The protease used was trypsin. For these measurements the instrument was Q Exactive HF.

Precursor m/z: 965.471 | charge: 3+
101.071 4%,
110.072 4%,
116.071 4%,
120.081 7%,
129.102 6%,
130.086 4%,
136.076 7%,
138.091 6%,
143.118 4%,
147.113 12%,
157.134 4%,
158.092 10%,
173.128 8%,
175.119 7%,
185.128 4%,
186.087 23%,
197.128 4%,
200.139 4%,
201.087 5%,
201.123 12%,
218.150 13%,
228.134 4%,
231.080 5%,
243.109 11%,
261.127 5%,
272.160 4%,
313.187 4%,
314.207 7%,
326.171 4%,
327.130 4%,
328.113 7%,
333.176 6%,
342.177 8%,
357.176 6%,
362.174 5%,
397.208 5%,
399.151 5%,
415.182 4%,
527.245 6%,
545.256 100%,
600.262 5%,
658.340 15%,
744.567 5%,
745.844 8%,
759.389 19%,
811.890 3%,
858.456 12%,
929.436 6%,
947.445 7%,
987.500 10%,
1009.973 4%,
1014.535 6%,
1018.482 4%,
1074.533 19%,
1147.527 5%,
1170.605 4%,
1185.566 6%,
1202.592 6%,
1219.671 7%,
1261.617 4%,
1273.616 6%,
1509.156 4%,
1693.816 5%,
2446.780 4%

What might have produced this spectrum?
* NAGVEEFTVAELTM(ox)LAQSEVTLPDDAK (99%)

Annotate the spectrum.
y1 147.113 | y2 218.150 | y3 333.176 | y5 545.256 | y6 658.340 | y7 759.389 | y8 858.456 | y9 987.500 | y10 1074.533 | y11 1202.592 | y12 1273.616 | b2 186.087 | b3 243.109 | b4 342.177 | b6 600.262 | b9 947.445 | b10 1018.482 | b11 1147.527 | y1-H2O 129.102 | y1-NH3 130.086 | y2-H2O 200.139 | y2-NH3 201.123 | y5-H2O 527.245 | y11-NH3 1185.566 | b9-H2O 929.436 | a2 158.092 | internal-LA-CO 157.134 | internal-LA 185.128 | internal-AE 201.087 | internal-AGV 228.134 | internal-M(ox)L 261.127 | internal-TVA 272.160 | internal-LAQ 313.187 | internal-VTL 314.207 | internal-LPD 326.171 | internal-PDD 328.113 | internal-AGVE 357.176 | internal-LTM(ox) 362.174 | internal-PDDA 399.151 | internal-GVEE 415.182 | imm Q 101.071 | imm F 120.081